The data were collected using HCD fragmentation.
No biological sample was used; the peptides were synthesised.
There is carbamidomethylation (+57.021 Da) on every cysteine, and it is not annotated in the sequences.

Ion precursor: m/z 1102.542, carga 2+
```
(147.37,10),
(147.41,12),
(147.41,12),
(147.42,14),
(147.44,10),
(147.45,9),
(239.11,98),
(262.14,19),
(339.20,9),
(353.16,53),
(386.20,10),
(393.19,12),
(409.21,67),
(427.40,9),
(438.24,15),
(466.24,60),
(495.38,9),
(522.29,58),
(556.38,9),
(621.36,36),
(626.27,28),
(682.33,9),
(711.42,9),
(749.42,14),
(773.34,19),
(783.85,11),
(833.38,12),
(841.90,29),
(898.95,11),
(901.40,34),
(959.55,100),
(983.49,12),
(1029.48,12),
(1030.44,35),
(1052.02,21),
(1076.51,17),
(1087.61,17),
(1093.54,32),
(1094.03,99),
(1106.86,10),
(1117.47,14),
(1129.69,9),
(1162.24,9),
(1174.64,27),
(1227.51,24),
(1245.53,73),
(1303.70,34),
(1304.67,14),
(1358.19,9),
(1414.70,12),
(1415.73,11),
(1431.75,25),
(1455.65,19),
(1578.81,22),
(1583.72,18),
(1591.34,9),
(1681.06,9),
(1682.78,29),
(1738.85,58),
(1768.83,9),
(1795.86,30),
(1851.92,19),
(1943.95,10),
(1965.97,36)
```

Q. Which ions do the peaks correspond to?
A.
b2	239.11
y2	262.14
int QPL	339.20
b3	353.16
y3	409.21
a4	438.24
b4	466.24
y4	522.29
y5	621.36
b5	626.27
y6	749.42
b6	773.34
b13-17(2+)	783.85
b14-17(2+)	833.38
b14(2+)	841.90
b7	901.40
y8	959.55
y16(2+)	983.49
b17(2+)	1029.48
b8	1030.44
y17(2+)	1052.02
y9	1087.61
parent-18(2+)	1093.54
parent-17(2+)	1094.03
b9	1117.47
y10	1174.64
b10-18	1227.51
b10	1245.53
y11	1303.70
y12-17	1414.70
y12	1431.75
b12	1455.65
y13	1578.81
b13	1583.72
b14	1682.78
y14	1738.85
b15	1795.86
y15	1851.92
y16	1965.97

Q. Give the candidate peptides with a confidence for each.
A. THNICFQESQPLQVIFDK (prob. 0.99)

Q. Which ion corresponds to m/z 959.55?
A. m/z 959.55 corresponds to y8, i.e. the last 8 residues (PLQVIFDK), charge 1+.

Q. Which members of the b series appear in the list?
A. b2, b3, b4, b5, b6, b7, b8, b9, b10, b12, b13, b14, b15 and b17.

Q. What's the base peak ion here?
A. m/z 959.55 represents y8, namely the last 8 residues (PLQVIFDK), charge 1+.

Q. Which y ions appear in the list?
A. y2, y3, y4, y5, y6, y8, y9, y10, y11, y12, y13, y14, y15, y16 and y17.